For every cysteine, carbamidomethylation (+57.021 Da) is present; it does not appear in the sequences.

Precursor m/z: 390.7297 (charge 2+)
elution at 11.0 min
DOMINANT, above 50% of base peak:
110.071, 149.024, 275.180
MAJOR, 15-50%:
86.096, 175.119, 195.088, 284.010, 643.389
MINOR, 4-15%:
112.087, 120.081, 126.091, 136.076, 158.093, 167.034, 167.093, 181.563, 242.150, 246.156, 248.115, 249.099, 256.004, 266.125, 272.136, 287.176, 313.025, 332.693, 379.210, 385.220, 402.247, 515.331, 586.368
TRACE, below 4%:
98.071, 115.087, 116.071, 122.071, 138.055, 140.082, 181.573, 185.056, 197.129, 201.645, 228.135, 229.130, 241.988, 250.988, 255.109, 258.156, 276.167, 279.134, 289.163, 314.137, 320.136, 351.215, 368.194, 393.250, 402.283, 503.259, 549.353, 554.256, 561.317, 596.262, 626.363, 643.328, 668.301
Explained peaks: [(175.12, "y1 +R"), (289.16, "y2 +N"), (402.25, "y3 +I"), (515.33, "y4 +I"), (586.37, "y5 +A"), (643.39, "y6 +G"), (195.09, "b2 +HG"), (266.13, "b3 +A"), (379.21, "b4 +I"), (158.09, "y1-17"), (272.14, "y2-17"), (385.22, "y3-17"), (626.36, "y6-17"), (248.12, "b3-18"), (167.09, "a2"), (351.22, "a4"), (228.14, "int(IN)"), (242.15, "int(GAI)"), (86.10, "imm. L/I"), (110.07, "imm. H"), (112.09, "imm. R-17")]
Proposed peptide: HGAIINR
Confidence: 99%
Modifications: none | Elemental formula: C33H57N13O9 | Monoisotopic mass: 779.4402 Da | Error: +5.9 ppm | Backbone bonds with an ion: 6 of 6 | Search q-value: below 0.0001 | Organism: Saccharomyces cerevisiae | Order taken from the database: none

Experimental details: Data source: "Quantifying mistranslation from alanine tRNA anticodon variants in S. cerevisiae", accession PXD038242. Sample source (organism): Saccharomyces cerevisiae. Recorded for this sample: material: cells; medium: medium lacking leucine and uracil. Enzyme used for proteolysis: trypsin. Instrument used: Orbitrap Eclipse. Fragmentation used: HCD.